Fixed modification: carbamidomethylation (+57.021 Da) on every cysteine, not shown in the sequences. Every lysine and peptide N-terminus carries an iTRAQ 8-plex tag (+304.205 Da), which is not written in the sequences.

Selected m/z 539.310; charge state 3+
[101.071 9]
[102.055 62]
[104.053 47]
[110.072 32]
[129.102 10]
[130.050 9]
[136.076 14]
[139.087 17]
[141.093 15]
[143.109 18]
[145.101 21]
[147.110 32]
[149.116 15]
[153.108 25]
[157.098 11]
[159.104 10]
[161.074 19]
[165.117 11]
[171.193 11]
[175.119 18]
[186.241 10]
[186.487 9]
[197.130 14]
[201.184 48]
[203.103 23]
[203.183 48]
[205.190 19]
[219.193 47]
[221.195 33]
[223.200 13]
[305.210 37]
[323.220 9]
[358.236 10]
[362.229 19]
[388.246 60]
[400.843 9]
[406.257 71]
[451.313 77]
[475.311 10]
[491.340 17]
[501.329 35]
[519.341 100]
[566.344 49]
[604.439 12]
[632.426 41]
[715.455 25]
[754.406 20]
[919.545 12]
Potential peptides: {"TLLTEGMDK": 0.99}
Molecular formula: C56[13C]14H122N16[15N]2O22S
Explained intensity: 47%
Cleavages seen: 7 of 8
Precursor neutral mass: 1614.908 Da
Order not fixed by the main ion series: T4-E5
Annotated peaks: {"y1": 451.31, "y2": 566.34, "y4": 754.41, "b1": 406.26, "b2": 519.34, "b3": 632.43, "b6": 919.55, "b2-H2O": 501.33, "b4-H2O": 715.46, "a2": 491.34, "a3": 604.44, "immonium E": 102.06, "immonium M": 104.05, "whole tag": 305.21}

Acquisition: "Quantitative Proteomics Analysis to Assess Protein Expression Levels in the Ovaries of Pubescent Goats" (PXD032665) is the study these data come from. organism=Capra hircus. Experimental condition: strain: Anhui white goat; material: ovary; itraq mix: prepubertal and pubertal ovaries. Proteins were proteolysed with trypsin. The mass spectrometer used for acquisition was Q Exactive HF.